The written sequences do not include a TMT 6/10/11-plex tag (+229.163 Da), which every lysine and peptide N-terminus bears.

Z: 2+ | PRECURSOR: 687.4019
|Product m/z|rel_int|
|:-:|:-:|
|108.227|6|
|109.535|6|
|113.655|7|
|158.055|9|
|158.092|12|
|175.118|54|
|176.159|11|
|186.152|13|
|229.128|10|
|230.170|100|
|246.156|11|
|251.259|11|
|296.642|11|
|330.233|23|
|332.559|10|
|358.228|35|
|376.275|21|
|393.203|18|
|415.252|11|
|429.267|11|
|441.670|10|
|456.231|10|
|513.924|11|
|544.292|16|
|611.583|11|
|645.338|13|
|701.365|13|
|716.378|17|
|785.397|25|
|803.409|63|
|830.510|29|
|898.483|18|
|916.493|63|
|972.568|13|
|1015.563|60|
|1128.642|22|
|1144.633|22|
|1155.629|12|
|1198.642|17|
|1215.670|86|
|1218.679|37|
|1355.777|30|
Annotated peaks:
175.12	y1
246.16	y2
830.51	y8
358.23	b1
415.25	b2
544.29	b3
645.34	b4
716.38	b5
803.41	b6
916.49	b7
1015.56	b8
1128.64	b9
158.09	y1-NH3
229.13	y2-NH3
785.40	b6-H2O
898.48	b7-H2O
330.23	a1
230.17	whole tag
ID: QGETASLVIAR (99%)
Intensity explained: 59%
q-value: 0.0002
Order not fixed by the main ion series: none

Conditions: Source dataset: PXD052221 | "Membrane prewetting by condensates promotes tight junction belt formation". Species sampled: Canis lupus familiaris. Time-resolved APEX2 proximity proteomics of ZO-1 in MDCK-II cells after a calcium switch, to follow how tight junction composition changes during belt assembly. Samples are compared with the calcium-depleted state (time zero) using TMT10plex labelling. The peptides result from digestion with trypsin. MS used: Orbitrap Fusion Lumos.